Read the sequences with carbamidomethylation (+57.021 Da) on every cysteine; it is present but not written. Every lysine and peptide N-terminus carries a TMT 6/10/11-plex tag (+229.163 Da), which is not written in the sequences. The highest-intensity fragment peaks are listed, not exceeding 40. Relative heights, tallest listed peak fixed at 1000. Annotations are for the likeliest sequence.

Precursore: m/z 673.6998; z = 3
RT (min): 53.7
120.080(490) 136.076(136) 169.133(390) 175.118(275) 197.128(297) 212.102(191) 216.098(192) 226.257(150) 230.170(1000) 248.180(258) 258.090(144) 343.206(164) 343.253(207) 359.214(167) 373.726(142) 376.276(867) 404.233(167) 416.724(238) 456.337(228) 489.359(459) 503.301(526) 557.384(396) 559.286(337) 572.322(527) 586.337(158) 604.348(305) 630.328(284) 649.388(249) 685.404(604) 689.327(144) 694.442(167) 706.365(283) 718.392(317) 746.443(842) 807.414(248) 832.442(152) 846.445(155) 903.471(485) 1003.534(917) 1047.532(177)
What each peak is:
y1 175.118
y5 706.365
y6 807.414
y8 1003.534
b2 404.233
b3 503.301
b4 604.348
b5 718.392
b6 846.445
b7 903.471
b4-18 586.337
immonium F 120.080
whole tag 230.170
Assignment: SSVTNQGLPVTPTFWR
Chance of being right: 0.99
Modified residues: only the fixed ones
Molecular formula: C89[13C]4H144N23[15N]O26
Calculated monoisotopic mass: 2018.0788 Da
Matched intensity: 40%
Bond coverage: 10 of 15
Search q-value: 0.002
From protein: Myb-binding protein 1A (MYBBP1A, Q9BQG0)
Residues: 378-393
Protein's organism: Homo sapiens
Observed mass: 2018.078 Da
Specificity: one end was not made by the enzyme
Residues whose order the peaks leave open: S1-S2, P9-V10, P12-W15

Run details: The sample was taken from Homo sapiens. Sample details: strain: SaOS-2; material: osteosarcoma cells; tmt mix: MST4 overexpression and empty vector control, three replicates each. Proteins were cut into peptides with trypsin. How were the spectra acquired? On Orbitrap Fusion, using HCD.